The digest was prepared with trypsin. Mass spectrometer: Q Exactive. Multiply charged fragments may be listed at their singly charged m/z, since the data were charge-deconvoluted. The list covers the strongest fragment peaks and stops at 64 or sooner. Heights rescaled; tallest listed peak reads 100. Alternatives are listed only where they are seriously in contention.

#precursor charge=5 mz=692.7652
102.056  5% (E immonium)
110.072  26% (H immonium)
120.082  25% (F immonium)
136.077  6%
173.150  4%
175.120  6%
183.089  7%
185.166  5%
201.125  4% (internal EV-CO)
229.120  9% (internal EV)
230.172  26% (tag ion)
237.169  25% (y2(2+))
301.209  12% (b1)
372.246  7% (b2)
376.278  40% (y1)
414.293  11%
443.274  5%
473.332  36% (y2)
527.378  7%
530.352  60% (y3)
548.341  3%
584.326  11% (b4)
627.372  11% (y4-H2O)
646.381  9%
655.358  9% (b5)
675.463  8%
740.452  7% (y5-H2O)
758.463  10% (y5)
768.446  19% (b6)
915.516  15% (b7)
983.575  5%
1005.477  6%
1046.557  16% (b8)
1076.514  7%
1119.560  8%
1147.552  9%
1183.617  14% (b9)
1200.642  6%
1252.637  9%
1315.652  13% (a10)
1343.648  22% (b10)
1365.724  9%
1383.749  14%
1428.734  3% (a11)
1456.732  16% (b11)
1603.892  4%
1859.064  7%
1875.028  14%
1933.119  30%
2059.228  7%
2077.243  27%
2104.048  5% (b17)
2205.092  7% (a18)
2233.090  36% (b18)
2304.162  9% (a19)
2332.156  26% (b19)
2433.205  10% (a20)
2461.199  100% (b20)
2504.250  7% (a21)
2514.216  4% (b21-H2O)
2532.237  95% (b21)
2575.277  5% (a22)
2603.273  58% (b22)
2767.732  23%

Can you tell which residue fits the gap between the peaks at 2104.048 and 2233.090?
Spacing 129.042 -> glutamate (E), residue mass 129.043.

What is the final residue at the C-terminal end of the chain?
Lysine (K)

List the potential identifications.
- [TMT6plex]-AAPDALFMHC[Carbamidomethyl]LPAHRGEEVEAAVIDGPK[TMT6plex]: 0.99

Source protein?
Ornithine carbamoyltransferase (argF, Q0K783), residues 254 to 281.

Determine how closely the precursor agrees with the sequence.
The m/z calculates to 692.7642, so the error is +1.5 ppm.